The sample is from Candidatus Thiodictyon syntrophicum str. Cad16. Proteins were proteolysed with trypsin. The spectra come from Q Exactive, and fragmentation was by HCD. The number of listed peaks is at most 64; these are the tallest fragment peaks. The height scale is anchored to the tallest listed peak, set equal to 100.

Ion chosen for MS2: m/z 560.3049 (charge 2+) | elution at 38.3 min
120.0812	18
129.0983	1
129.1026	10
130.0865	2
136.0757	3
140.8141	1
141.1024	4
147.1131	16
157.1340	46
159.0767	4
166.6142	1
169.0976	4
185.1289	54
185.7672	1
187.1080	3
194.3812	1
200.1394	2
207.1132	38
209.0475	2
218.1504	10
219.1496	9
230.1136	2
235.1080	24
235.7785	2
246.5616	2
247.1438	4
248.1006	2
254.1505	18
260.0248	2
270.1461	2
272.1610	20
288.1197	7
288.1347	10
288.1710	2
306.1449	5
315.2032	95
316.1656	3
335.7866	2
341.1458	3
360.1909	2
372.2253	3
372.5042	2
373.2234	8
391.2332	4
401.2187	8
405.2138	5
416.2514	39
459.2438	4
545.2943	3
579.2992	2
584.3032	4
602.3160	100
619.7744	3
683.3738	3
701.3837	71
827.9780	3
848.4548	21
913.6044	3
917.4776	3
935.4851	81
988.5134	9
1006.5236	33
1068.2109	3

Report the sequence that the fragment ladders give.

The precursor m/z of 560.3049 at charge 2+ translates to a neutral mass of 1118.595 Da.

y fragments, read from the C-terminus, starting with one water and one proton (19.018):
y1 147.1131: +128.0953 = K
y2 218.1504: +71.0373 = A
y3 315.2032: +97.0528 = P
y4 416.2514: +101.0482 = T
y5 545.2943: +129.0429 = E
y6 602.3160: +57.0217 = G
y7 701.3837: +99.0677 = V
y8 848.4548: +147.0711 = F
y9 935.4851: +87.0303 = S
y10 1006.5236: +71.0385 = A
Taking the last y ion from MH+ leaves 113.08 = L/I

From a start of one proton (1.007), the b ions read from the N-terminal end:
b2 185.1289: +184.1216 = a gap that may be A + L/I (this step gives no order)
b3 272.1610: +87.0321 = S

The peptide matched here is IASFVGETPAK; its mass is calculated as 1118.597 Da. The ladders do not distinguish L from I.

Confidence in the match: almost certain, 99%
Peak annotations: 602.3160 is y6, 315.2032 is y3, 935.4851 is y9, 701.3837 is y7, 185.1289 is b2, 157.1340 is a2, 416.2514 is y4, 207.1132 is internal SF-CO, 1006.5236 is y10, 235.1080 is internal SF, 848.4548 is y8, 272.1610 is b3, 254.1505 is b3-H2O, 120.0812 is immonium F, 147.1131 is y1, 288.1347 is internal ASF-H2O, 218.1504 is y2, 129.1026 is y1-H2O, 988.5134 is y10-H2O, 219.1496 is internal FV-CO, 401.2187 is b4-H2O, 288.1197 is internal GET, 405.2138 is internal ASFV, 306.1449 is internal ASF, 584.3032 is y6-H2O, 141.1024 is internal PA-CO, 247.1438 is internal FV, 169.0976 is internal PA, 159.0767 is internal AS, 459.2438 is y9-H2O^2, 683.3738 is y7-H2O, 917.4776 is y9-H2O, 545.2943 is y5, 200.1394 is y2-H2O, 130.0865 is y1-NH3, 270.1461 is internal TPA